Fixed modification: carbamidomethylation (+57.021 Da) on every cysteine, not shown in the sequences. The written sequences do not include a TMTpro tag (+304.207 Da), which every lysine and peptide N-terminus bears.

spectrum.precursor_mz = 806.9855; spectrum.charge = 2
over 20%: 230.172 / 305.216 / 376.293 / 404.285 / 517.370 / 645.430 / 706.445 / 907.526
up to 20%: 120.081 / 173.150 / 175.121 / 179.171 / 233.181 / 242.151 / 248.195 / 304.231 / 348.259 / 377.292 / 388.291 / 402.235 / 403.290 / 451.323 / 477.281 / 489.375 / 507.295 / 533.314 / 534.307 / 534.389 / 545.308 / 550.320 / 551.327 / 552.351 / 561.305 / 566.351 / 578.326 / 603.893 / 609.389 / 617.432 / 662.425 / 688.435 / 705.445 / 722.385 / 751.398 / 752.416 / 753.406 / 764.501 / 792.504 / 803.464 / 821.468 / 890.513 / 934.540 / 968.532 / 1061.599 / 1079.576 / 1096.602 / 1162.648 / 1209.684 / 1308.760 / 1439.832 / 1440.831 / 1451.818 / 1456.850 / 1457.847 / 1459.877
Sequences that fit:
  VLQFDPGTK: 0.99
Theoretical neutral mass: 1611.9481 Da | Mass error: +5.1 ppm | Share of listed intensity explained: 73% | Backbone bonds with an ion: 8 of 8 | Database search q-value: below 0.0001 | Taxon: Mus musculus
Fragment matches: 451.323 = y1, 609.389 = y3, 706.445 = y4, 821.468 = y5, 1096.602 = y7, 1209.684 = y8, 404.285 = b1, 517.370 = b2, 645.430 = b3, 792.504 = b4, 907.526 = b5, 1061.599 = b7, 1162.648 = b8, 688.435 = y4-H2O, 803.464 = y5-H2O, 402.235 = y5-H2O++, 1079.576 = y7-NH3, 376.293 = a1, 489.375 = a2, 617.432 = a3, 764.501 = a4, 242.151 = internal-LQ, 120.081 = imm F, 305.216 = intact tag

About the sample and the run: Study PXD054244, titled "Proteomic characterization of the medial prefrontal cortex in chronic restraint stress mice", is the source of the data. This one is from Mus musculus. Sample details: material: medial prefrontal cortex. Digestion: trypsin. Instrument: Orbitrap Fusion Lumos.